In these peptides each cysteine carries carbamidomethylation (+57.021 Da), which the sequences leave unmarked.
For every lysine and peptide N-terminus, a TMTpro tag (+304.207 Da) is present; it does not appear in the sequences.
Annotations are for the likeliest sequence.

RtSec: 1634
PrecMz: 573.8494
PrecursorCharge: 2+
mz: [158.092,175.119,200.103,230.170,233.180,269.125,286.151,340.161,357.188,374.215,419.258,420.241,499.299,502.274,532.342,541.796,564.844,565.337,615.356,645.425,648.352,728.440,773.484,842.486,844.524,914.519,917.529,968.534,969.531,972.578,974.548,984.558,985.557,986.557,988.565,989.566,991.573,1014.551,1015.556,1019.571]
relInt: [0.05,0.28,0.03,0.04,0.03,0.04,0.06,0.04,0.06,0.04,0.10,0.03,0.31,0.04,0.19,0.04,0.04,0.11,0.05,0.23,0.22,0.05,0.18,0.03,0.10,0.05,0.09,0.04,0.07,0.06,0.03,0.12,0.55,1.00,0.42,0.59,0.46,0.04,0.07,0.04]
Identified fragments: 175.119 is y1, 374.215 is y3, 502.274 is y4, 615.356 is y5, 728.440 is y6, 419.258 is b1, 532.342 is b2, 645.425 is b3, 773.484 is b4, 844.524 is b5, 972.578 is b6, 158.092 is y1-NH3, 286.151 is y2-NH3, 357.188 is y3-NH3, 564.844 is precursor-H2O++, 565.337 is precursor-NH3++
Potential peptides:
- NLIQAQR (0.99)
Elemental formula: C43[13C]7H88N14[15N]2O14; Precursor neutral mass: 1145.684 Da; Termini: one end was not made by the enzyme

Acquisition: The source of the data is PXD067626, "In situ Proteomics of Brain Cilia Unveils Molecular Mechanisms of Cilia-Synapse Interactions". The sample was prepared from Mus musculus. The sample: extract: streptavidin-enriched biotinylated proteins; fraction: fraction 11. The protease used was trypsin. Peptides were fragmented with HCD.